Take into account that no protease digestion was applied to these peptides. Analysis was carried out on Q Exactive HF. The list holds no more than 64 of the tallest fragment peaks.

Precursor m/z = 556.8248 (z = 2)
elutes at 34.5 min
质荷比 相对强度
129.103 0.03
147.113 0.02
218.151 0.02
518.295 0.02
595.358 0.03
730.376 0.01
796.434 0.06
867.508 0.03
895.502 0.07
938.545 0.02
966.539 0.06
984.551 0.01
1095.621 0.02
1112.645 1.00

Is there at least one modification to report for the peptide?
None.

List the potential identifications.
RILPDSGGVAK
Certainty: 99%

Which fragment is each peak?
y(1)-H2O = 129.10 | y(1) = 147.11 | y(2) = 218.15 | y(6) = 518.30 | b(5) = 595.36 | y(8) = 730.38 | b(8) = 796.43 | a(9) = 867.51 | b(9) = 895.50 | a(10) = 938.55 | b(10) = 966.54 | precursor = 1112.65

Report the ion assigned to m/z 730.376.
It is y(8) at m/z 730.376: the last 8 residues (PDSGGVAK), charge 1+.

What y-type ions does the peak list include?
y1, y2, y6 and y8.